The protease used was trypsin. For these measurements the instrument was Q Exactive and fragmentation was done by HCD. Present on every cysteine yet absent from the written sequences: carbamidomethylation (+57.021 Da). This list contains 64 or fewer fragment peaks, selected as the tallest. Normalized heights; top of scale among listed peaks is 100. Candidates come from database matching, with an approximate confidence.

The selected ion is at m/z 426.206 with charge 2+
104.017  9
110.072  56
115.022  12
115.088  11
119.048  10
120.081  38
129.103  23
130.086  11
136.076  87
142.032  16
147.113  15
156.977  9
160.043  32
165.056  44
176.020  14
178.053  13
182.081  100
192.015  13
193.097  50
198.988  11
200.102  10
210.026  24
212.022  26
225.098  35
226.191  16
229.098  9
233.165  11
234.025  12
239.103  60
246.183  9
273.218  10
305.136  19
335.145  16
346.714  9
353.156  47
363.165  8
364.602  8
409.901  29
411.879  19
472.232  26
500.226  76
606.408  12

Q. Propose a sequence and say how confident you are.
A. HSQFIGY
Match confidence: strong

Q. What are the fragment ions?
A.
182.081	y1
239.103	y2
225.098	b2
353.156	b3
500.226	b4
335.145	b3-H2O
472.232	a4
363.165	internal SQF
110.072	imm. H
120.081	imm. F
136.076	imm. Y

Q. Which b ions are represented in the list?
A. b2, b3 and b4.